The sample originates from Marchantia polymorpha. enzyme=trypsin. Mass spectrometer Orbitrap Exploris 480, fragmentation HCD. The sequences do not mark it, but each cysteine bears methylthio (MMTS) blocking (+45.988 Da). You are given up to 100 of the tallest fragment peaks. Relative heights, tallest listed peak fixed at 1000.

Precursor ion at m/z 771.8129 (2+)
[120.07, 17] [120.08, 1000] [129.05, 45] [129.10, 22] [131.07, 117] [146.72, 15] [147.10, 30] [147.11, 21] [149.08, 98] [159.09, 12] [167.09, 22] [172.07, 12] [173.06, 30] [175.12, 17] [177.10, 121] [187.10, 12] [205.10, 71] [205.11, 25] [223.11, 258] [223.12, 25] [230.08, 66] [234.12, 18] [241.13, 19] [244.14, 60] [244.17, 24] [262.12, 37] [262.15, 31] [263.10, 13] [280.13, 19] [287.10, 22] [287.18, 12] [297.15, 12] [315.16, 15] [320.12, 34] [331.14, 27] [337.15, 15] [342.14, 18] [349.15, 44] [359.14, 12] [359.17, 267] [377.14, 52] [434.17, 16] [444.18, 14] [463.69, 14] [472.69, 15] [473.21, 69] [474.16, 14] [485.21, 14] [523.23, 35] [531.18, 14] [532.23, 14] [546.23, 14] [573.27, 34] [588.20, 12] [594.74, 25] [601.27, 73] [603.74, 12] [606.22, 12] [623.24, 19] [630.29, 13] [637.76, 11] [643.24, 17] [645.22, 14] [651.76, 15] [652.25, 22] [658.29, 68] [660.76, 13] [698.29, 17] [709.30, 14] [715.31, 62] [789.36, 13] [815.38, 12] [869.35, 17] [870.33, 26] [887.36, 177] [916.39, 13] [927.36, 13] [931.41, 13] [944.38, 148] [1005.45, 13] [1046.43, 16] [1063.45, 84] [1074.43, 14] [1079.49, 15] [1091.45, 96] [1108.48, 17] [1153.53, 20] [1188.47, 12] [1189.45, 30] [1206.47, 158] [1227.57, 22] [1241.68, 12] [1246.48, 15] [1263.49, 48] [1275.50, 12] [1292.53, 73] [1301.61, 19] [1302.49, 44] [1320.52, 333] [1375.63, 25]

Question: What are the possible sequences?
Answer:
- RSN[Deamidated]NQGGGDGFDGGFG: 0.90
- RSNN[Deamidated]QGGGDGFDGGFG: 0.05

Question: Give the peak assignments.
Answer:
- 120.08: imm. F
- 172.07: internal GGG
- 173.06: internal GD
- 205.10: y2-18
- 223.11: y2
- 230.08: internal N[Deamidated]N
- 244.14: b2
- 262.12: y3-18
- 263.10: internal FD
- 280.13: y3
- 287.10: internal GGGD
- 320.12: internal DGF
- 337.15: y4
- 342.14: b3-17
- 359.17: b3
- 377.14: internal GDGF
- 434.17: y5-18
- 444.18: b9^2
- 463.69: b10-18^2
- 472.69: b10^2
- 473.21: b4
- 546.23: b11^2
- 573.27: a5
- 594.74: b12-18^2
- 601.27: b5
- 603.74: b12^2
- 623.24: b13-18^2
- 630.29: a6
- 651.76: b14-18^2
- 652.25: b14-17^2
- 658.29: b6
- 660.76: b14^2
- 698.29: b7-17
- 715.31: b7
- 869.35: b9-18
- 870.33: b9-17
- 887.36: b9
- 927.36: b10-17
- 944.38: b10
- 1063.45: a11
- 1074.43: b11-17
- 1091.45: b11
- 1188.47: b12-18
- 1189.45: b12-17
- 1206.47: b12
- 1246.48: b13-17
- 1263.49: b13
- 1292.53: a14
- 1320.52: b14

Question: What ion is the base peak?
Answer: The ion observed at m/z 120.08 is imm. F. It represents the immonium ion of phenylalanine.

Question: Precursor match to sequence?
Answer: Referenced to the computed m/z of 771.8138, the error is -1.2 ppm.

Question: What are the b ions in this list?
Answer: b2, b3, b4, b5, b6, b7, b9, b10, b11, b12, b13 and b14.

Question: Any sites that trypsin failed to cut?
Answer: 1: after R1.